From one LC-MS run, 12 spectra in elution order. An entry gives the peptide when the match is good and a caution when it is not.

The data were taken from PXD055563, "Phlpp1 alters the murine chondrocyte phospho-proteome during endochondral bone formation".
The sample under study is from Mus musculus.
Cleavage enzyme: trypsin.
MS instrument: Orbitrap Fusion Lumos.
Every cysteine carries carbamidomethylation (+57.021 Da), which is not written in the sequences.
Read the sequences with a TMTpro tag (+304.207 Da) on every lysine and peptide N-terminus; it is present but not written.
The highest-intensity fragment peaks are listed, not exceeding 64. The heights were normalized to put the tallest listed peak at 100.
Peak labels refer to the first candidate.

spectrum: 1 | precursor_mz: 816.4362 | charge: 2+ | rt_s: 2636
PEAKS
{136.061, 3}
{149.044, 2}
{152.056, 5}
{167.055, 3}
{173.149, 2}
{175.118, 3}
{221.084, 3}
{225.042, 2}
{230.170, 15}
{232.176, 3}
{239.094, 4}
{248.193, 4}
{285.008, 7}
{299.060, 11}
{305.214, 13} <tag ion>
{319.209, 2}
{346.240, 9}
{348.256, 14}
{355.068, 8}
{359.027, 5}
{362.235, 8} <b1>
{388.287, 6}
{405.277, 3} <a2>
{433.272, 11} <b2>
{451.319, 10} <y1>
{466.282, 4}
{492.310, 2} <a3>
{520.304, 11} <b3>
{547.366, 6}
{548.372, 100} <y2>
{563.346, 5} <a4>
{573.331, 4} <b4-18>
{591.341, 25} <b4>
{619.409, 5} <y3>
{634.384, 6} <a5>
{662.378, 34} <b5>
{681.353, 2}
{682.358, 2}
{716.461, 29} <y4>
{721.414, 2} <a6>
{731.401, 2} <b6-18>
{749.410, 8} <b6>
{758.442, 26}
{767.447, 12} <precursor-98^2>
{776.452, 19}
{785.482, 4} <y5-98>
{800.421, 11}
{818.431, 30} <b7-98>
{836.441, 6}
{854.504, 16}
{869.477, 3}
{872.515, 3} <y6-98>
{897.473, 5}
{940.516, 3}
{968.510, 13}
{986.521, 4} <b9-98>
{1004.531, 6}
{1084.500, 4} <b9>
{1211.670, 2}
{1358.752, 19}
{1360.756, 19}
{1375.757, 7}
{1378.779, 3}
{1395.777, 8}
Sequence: GASAASS[Phospho]PAPK
Certainty: 0.99
PTMs: phosphorylation on S7; Precursor mass error: +0.1 ppm

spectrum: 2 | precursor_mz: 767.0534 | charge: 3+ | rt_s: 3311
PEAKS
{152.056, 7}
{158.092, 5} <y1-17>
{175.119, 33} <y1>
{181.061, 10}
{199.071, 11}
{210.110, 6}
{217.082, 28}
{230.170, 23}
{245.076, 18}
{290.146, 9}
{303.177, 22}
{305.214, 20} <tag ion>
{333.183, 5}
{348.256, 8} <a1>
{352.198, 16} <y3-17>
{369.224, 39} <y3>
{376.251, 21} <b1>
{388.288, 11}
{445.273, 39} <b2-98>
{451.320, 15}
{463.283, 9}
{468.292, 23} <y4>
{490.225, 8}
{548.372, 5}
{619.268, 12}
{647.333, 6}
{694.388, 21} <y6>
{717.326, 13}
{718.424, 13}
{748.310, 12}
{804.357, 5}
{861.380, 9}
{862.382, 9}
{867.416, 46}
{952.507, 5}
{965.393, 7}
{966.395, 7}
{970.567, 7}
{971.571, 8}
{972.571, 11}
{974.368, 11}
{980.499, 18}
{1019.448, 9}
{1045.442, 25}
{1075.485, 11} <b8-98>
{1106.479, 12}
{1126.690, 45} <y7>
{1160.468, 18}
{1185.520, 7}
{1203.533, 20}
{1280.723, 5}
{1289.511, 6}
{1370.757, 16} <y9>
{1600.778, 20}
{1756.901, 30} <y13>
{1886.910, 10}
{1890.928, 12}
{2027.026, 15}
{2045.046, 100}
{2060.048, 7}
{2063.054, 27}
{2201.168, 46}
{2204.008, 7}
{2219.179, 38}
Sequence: AS[Phospho]PSSDEDKPEVPPR
Certainty: 0.65
Alternatives: ASPS[Phospho]SDEDKPEVPPR 0.20; ASPSS[Phospho]DEDKPEVPPR 0.15

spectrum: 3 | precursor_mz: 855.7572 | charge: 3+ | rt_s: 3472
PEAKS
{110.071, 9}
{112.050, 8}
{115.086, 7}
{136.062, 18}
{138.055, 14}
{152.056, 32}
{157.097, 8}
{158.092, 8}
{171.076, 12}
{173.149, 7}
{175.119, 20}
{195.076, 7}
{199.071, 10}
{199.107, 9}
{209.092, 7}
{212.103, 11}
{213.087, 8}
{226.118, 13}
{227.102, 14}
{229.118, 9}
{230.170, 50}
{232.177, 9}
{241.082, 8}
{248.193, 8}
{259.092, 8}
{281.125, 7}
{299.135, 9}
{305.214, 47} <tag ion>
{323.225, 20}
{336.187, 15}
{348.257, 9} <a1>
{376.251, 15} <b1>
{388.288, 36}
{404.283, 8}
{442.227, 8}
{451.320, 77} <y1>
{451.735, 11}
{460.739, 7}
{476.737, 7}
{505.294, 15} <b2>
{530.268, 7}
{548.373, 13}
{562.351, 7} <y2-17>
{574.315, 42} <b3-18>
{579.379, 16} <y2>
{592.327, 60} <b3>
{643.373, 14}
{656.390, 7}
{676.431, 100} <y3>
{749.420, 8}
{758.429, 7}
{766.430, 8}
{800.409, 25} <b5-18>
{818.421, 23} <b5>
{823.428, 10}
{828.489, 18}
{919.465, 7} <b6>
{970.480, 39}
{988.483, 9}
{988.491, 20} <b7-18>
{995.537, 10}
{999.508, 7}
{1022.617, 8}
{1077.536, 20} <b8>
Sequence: AESPETSAVESTQST[Phospho]PQK
Certainty: 0.60
Alternatives: AESPETSAVESTQS[Phospho]TPQK 0.20; AESPETSAVES[Phospho]TQSTPQK 0.05

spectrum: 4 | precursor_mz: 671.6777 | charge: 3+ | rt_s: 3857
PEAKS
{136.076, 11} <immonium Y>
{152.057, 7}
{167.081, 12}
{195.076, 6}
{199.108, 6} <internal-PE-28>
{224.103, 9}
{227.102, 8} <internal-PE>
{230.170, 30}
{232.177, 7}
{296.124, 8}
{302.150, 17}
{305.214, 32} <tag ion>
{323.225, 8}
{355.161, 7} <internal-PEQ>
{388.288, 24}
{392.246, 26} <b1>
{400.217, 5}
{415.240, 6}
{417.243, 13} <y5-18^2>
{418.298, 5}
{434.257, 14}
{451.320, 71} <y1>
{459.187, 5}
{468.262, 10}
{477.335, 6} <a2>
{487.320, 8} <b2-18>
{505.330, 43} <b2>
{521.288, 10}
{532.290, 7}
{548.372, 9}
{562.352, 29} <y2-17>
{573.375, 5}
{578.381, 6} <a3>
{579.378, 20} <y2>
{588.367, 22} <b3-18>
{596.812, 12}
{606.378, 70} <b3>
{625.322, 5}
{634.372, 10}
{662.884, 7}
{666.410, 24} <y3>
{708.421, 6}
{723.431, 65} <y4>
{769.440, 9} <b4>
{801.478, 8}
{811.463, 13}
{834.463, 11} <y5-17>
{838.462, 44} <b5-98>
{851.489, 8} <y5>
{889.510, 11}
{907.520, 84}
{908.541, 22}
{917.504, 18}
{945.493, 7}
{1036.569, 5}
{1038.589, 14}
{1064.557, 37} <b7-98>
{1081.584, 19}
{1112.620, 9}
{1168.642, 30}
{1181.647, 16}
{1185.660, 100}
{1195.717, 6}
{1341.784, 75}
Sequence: SITYS[Phospho]PEQGSQK
Certainty: 0.99
PTMs: phosphorylation on S5; Precursor mass error: -0.0 ppm

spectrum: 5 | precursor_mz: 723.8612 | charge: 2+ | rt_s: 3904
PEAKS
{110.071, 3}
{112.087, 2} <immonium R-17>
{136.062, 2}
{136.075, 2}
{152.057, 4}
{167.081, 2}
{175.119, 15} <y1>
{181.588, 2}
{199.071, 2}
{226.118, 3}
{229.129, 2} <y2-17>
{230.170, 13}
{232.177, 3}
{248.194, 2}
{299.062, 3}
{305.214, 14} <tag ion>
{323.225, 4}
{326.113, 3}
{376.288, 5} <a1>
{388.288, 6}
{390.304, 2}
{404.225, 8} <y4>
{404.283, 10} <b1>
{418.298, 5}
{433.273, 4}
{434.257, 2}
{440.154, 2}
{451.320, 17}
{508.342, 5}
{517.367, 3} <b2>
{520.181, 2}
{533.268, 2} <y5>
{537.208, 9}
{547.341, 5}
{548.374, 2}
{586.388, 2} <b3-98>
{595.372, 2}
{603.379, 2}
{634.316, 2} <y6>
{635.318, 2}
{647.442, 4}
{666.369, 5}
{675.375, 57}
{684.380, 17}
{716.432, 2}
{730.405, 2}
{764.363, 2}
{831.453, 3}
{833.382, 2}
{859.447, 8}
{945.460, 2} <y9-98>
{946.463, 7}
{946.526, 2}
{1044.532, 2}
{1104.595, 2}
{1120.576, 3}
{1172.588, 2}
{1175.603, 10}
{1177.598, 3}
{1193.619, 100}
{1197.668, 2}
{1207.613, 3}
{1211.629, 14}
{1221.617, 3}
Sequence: VLS[Phospho]ETESAAR
Certainty: 0.90
PTMs: phosphorylation on S3; Precursor mass error: -0.6 ppm

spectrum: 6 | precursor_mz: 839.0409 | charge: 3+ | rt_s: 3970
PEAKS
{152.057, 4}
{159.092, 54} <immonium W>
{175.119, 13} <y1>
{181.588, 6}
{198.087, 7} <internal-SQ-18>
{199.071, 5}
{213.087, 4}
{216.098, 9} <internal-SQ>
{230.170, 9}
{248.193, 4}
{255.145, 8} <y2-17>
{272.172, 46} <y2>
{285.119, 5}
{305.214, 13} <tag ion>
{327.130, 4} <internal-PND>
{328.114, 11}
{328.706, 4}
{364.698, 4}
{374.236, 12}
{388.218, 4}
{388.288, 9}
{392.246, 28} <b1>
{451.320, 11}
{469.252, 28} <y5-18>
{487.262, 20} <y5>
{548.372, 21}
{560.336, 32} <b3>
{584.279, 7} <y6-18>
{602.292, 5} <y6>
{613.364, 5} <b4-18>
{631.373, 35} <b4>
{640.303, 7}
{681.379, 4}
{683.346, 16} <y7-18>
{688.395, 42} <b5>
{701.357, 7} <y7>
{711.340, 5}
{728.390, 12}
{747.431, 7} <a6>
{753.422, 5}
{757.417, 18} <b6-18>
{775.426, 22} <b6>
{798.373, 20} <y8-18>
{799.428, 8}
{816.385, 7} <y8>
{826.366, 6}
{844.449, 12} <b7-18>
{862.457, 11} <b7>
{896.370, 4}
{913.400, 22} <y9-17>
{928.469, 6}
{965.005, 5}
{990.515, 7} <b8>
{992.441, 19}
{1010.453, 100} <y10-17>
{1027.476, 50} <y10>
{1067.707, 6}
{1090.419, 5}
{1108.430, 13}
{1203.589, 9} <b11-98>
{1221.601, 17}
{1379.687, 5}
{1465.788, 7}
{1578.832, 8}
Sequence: SPAAGSSQS[Phospho]SGWPNDVDAGSPR at M+1
Certainty: 0.90
PTMs: phosphorylation on S9

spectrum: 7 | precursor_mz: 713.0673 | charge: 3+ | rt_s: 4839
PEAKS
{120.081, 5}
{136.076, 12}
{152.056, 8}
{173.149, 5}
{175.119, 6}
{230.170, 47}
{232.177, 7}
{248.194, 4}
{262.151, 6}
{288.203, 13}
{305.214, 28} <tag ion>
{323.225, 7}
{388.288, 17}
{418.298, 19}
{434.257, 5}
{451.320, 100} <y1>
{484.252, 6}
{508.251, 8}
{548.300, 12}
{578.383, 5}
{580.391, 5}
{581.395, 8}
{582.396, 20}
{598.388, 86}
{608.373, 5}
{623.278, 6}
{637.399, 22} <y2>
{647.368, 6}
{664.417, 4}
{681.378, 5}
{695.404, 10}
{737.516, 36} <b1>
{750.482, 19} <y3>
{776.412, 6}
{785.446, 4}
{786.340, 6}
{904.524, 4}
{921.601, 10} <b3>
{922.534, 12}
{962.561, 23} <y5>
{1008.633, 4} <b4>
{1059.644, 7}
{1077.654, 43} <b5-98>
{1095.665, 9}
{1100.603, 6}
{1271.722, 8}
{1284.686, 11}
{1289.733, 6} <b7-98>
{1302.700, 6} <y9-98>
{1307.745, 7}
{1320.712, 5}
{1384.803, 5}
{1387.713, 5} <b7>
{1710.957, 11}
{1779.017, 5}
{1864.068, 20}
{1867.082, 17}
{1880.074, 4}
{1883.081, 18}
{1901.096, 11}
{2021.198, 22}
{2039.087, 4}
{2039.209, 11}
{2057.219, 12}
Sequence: KPSSS[Phospho]PDLWK
Certainty: 0.98
PTMs: phosphorylation on S5; Precursor mass error: -0.1 ppm

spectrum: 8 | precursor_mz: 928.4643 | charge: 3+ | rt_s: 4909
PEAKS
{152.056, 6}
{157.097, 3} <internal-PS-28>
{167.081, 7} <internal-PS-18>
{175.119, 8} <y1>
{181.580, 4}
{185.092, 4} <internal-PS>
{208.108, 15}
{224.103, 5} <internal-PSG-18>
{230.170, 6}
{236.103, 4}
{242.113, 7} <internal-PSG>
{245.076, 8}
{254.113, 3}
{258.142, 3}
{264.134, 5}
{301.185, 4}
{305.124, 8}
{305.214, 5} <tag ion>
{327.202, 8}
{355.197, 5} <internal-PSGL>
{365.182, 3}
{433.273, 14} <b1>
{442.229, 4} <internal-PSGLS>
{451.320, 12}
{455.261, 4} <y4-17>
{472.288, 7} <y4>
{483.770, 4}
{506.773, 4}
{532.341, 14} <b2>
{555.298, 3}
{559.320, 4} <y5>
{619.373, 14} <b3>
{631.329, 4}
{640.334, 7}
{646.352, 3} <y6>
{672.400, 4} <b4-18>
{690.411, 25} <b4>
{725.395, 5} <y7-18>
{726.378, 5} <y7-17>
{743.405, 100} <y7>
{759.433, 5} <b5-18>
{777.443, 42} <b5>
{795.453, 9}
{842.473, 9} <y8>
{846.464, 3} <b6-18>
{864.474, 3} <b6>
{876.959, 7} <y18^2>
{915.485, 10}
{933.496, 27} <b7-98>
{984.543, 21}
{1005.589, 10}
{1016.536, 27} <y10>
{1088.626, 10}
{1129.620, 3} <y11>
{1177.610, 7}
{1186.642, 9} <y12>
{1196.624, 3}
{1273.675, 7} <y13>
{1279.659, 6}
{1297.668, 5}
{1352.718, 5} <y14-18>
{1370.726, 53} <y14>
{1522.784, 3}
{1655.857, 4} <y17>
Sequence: QVSASSS[Phospho]PPSTPSGLSSVPSSPLSR
Certainty: 0.98
PTMs: phosphorylation on S7; Precursor mass error: -0.0 ppm

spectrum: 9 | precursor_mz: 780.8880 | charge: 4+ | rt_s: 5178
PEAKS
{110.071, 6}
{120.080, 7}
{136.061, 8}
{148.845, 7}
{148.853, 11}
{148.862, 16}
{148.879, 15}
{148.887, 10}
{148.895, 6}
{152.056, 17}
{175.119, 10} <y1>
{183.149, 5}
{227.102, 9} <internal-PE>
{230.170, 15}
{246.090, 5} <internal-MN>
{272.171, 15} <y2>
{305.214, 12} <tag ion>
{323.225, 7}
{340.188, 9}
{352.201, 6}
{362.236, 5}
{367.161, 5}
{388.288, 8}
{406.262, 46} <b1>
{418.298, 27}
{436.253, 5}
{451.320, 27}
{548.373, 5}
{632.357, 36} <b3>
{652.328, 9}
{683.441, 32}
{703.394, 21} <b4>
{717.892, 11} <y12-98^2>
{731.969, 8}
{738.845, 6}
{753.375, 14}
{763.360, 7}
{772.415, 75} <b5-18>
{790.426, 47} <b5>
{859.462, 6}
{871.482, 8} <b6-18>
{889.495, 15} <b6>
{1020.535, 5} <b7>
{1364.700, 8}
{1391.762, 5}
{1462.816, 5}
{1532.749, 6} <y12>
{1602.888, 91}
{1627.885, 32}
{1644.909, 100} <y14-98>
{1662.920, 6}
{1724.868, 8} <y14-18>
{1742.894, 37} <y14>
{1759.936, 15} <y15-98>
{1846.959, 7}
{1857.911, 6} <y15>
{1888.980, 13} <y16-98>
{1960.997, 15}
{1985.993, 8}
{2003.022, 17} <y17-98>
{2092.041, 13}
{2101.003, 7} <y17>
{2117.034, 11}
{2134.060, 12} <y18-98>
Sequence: TPEASVMNEDPISNLCRPPLRS[Phospho]PR
Certainty: 0.85
Alternatives: TPEASVMNEDPIS[Phospho]NLCRPPLRSPR 0.10
PTMs: phosphorylation on S22; Precursor mass error: +0.4 ppm

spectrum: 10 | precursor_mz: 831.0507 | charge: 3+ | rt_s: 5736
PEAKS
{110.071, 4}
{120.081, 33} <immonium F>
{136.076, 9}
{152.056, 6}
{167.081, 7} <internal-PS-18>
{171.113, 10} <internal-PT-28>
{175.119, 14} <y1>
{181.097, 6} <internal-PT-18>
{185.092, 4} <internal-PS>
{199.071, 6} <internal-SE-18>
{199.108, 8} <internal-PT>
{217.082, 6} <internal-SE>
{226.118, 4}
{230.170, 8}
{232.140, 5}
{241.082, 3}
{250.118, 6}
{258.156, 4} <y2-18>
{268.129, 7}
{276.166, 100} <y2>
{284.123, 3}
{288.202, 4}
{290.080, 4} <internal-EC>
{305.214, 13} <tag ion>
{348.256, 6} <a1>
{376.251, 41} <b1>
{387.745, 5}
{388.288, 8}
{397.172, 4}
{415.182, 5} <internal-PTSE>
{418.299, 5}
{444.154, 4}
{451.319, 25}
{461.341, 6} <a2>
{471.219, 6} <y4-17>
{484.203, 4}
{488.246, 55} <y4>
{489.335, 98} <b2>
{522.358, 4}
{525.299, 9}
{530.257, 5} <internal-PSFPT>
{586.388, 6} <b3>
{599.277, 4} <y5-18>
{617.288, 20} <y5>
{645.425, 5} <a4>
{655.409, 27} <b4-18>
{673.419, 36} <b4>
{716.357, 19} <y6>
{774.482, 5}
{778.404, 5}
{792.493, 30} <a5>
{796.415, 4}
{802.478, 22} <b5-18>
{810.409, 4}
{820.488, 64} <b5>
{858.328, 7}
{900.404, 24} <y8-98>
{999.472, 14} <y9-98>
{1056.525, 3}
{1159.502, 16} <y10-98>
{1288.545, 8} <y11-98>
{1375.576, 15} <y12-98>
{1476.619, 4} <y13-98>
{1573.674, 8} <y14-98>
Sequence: ALPSFPTSECVS[Phospho]DVEPDTR
Certainty: 0.99
PTMs: phosphorylation on S12; Precursor mass error: -0.3 ppm

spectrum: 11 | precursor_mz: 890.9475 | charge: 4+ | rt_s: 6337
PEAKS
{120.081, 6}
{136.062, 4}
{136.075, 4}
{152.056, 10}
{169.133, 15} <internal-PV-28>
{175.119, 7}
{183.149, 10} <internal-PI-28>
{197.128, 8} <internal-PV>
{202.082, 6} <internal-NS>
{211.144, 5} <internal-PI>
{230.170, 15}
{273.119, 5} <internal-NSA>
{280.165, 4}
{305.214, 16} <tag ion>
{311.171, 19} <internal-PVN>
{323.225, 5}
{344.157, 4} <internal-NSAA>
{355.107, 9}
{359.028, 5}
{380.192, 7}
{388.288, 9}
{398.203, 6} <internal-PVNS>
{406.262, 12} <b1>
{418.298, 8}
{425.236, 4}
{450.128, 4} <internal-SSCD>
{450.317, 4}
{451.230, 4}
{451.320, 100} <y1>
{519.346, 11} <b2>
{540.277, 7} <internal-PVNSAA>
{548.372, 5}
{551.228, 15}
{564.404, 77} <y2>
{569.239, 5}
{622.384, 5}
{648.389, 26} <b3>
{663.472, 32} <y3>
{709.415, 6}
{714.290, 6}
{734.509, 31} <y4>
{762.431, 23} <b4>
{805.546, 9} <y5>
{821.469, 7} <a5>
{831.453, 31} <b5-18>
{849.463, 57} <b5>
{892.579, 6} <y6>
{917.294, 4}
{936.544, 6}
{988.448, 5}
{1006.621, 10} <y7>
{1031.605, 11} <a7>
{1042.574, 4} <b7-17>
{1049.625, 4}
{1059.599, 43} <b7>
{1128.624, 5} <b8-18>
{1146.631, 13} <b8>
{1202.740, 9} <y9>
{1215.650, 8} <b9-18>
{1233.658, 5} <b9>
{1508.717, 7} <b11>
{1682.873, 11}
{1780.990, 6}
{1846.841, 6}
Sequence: TLENSPISSCDTS[Phospho]DAEGPLPVNSAAVLK
Certainty: 0.70
Alternatives: TLENSPISSCDT[Phospho]SDAEGPLPVNSAAVLK 0.30

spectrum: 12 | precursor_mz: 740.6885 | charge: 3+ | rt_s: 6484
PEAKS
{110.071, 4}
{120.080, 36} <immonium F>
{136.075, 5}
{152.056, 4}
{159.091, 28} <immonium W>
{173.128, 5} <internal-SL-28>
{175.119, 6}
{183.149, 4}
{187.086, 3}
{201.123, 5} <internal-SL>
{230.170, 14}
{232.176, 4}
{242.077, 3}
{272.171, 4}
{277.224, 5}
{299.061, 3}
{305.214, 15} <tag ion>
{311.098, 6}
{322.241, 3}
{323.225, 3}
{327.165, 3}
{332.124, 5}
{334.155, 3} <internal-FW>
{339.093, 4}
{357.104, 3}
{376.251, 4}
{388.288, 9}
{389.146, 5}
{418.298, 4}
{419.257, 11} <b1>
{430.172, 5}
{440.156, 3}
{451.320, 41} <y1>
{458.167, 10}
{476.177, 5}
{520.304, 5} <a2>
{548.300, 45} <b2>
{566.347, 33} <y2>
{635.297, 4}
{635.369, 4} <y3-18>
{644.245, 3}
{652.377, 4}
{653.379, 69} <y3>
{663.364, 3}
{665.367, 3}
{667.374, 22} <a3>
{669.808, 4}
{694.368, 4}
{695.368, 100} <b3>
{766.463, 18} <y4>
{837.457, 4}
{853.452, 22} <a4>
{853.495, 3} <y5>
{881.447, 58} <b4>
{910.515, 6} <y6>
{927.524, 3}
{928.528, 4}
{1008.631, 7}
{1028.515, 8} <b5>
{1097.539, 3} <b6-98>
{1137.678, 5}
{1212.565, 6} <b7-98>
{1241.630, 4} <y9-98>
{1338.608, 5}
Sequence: NEFWFS[Phospho]DGSLSDK
Certainty: 0.99
PTMs: phosphorylation on S6; Precursor mass error: +0.2 ppm